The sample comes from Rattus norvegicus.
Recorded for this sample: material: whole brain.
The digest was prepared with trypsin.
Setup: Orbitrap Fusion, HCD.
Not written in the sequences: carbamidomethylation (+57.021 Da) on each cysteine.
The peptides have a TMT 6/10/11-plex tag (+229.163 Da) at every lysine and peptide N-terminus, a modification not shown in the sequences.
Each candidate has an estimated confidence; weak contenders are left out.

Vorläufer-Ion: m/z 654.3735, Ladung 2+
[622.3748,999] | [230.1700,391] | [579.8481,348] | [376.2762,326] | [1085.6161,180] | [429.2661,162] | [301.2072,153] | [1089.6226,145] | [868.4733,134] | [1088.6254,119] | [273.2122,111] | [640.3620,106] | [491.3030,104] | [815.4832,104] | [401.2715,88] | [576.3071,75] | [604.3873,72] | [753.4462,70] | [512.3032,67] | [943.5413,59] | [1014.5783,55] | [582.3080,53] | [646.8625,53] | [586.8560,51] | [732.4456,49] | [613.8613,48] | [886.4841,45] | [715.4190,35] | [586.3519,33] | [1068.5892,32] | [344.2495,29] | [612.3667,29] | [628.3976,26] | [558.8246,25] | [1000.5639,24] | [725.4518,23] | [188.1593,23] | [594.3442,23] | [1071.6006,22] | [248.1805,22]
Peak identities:
| m/z | ion |
|---|---|
| 230.1700 | cleaved tag |
| 273.2122 | a1 |
| 301.2072 | b1 |
| 376.2762 | y1 |
| 401.2715 | a2 |
| 429.2661 | b2 |
| 491.3030 | y2 |
| 512.3032 | b3-CH4SO |
| 576.3071 | b3 |
| 604.3873 | y3 |
| 622.3748 | prec-CH4SO²⁺ |
| 640.3620 | b4-CH4SO |
| 715.4190 | y4-NH3 |
| 732.4456 | y4 |
| 753.4462 | b5-CH4SO |
| 815.4832 | y5-CH4SO |
| 868.4733 | b6-CH4SO |
| 943.5413 | y6-CH4SO |
First choice: AQM[Oxidation]QLDK
Reliability: tentative, 60%
Alternatives: AQM[Oxidation]QIDK (doubtful, 35%)
Mass alone cannot separate the I and L versions.
Measured neutral mass: 1306.732 Da